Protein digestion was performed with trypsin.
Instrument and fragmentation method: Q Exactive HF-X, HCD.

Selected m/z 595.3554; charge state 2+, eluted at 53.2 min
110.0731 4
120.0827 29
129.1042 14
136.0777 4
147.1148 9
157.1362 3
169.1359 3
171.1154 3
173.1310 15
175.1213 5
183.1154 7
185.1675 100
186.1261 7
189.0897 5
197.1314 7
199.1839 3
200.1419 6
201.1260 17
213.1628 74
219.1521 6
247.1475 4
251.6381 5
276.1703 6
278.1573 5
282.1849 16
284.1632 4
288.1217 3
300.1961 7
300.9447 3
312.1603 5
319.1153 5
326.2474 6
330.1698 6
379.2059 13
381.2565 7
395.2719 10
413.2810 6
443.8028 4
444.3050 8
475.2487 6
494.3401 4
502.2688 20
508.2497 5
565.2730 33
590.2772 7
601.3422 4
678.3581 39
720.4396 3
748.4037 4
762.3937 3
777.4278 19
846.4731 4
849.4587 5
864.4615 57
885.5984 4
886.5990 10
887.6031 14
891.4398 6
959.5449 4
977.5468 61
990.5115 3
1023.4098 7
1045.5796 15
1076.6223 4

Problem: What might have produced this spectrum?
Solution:
1. LVISVIGETMK (99%)

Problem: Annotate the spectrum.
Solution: 129.1042 is y1-H2O+, 147.1148 is y1+, 171.1154 is internal IG, 173.1310 is internal IS-CO, 183.1154 is internal IS-H2O, 185.1675 is a2+, 201.1260 is internal IS, 213.1628 is b2+, 278.1573 is y2+, 282.1849 is internal VIS-H2O, 288.1217 is internal GET, 300.1961 is internal VIS, 326.2474 is b3+, 379.2059 is y3+, 395.2719 is b4-H2O+, 413.2810 is b4+, 494.3401 is b5-H2O+, 508.2497 is y4+, 565.2730 is y5+, 678.3581 is y6+, 777.4278 is y7+, 864.4615 is y8+, 959.5449 is y9-H2O+, 977.5468 is y9+, 1076.6223 is y10+

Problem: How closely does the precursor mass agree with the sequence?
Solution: That is an error of +14.7 ppm, since the calculated m/z is 595.3467.

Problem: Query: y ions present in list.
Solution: y1, y2, y3, y4, y5, y6, y7, y8, y9 and y10.